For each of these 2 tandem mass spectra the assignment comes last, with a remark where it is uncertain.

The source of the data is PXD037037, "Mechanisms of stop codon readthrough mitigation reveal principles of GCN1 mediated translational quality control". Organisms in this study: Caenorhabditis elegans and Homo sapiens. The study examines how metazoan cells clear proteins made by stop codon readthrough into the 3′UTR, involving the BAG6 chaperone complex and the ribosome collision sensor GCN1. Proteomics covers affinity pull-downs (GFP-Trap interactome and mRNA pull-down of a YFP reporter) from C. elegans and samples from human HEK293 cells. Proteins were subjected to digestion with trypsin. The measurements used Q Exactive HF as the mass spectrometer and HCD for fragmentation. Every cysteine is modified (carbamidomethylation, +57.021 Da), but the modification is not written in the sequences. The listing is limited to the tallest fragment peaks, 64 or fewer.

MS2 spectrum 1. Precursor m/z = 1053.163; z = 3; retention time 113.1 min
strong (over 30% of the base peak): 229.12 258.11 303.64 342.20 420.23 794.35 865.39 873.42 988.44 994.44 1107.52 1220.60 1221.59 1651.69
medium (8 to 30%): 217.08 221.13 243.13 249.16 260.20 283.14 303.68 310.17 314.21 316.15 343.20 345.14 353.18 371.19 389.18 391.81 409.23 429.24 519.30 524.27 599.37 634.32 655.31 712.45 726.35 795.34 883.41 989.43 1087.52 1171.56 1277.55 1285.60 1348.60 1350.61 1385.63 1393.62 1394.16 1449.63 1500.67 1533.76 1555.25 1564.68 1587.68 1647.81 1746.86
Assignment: GAEISEEN(deam)SEGGLHVDLAQIIEACDVCLK, probability 60% / GAEISEENSEGGLHVDLAQIIEACDVCLK via the M+1 peak, probability 30%
The 1 Da shift has two readings: isotope or deamidation.
Fragment assignments (top candidate):
258.11,b3
994.44,y8
1107.52,y9
865.39,y7
420.23,y3
229.12,int(DL)
1221.59,y22^2
1220.60,y10
794.35,y6
519.30,y4
1449.63,b27^2
1385.63,y25-17^2
634.32,y5
1647.81,y14
1394.16,y25^2
1350.61,y24^2
1746.86,y15
260.20,y2
243.13,int(EI)
353.18,b4-18
371.19,b4

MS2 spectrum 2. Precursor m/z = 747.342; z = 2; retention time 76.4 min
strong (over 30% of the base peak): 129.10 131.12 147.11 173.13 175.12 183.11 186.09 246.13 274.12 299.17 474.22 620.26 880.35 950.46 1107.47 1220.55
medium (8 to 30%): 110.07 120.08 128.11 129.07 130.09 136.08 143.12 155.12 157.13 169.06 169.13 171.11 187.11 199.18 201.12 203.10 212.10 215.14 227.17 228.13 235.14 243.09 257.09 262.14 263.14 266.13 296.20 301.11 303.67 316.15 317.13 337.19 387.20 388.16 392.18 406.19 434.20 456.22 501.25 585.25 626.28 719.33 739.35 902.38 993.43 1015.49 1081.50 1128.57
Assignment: unassigned